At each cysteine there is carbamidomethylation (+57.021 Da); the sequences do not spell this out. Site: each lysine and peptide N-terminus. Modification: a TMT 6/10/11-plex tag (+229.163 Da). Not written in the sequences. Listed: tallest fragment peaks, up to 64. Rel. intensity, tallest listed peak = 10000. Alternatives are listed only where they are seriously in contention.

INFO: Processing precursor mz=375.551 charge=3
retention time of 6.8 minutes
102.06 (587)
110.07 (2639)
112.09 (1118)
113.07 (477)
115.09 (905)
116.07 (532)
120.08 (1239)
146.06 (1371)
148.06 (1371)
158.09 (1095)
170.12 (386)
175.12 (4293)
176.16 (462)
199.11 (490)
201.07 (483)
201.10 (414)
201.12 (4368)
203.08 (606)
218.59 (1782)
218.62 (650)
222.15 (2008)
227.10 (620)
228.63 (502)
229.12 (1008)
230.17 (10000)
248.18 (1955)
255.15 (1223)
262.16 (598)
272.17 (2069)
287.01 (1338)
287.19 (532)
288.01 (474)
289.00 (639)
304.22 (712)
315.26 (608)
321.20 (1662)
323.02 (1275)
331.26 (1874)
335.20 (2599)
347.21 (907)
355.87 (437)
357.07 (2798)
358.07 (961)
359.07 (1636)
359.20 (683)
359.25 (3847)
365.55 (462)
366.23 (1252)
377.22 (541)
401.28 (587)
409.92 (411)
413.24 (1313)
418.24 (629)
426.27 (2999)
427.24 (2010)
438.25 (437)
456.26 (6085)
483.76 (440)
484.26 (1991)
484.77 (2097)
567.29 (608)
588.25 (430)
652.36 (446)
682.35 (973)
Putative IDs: {"GRPEPSPR": 0.99}
Mods: only the fixed ones; Intensity explained: 45%; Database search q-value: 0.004; Organism: Rattus norvegicus; Cleavage: one end was not made by the enzyme; Order not fixed by the main ion series: P3-E4
Peak annotations: 175.12 y1+ | 272.17 y2+ | 359.20 y3+ | 456.26 y4+ | 228.63 y4++ | 682.35 y6+ | 287.19 b1+ | 222.15 b2++ | 335.20 b4++ | 427.24 b6++ | 158.09 y1-NH3+ | 255.15 y2-NH3+ | 438.25 y4-H2O+ | 567.29 y5-H2O+ | 426.27 b2-NH3+ | 262.16 b3-NH3++ | 652.36 b4-NH3+ | 418.24 b6-H2O++ | 102.06 immonium E | 112.09 immonium R-NH3 | 230.17 intact tag

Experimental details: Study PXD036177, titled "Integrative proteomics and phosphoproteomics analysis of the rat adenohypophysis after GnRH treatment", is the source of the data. organism=Rattus norvegicus. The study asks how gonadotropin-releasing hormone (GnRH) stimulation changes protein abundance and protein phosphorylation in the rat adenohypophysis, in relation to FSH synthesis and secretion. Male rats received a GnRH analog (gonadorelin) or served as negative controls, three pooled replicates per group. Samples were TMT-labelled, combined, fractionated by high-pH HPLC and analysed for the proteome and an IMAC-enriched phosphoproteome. Sample details: material: adenohypophysis; multiplexed conditions: negative control and GnRH (gonadorelin) treated. The digesting enzyme was trypsin. Mass spectrometer Q Exactive HF, fragmentation HCD.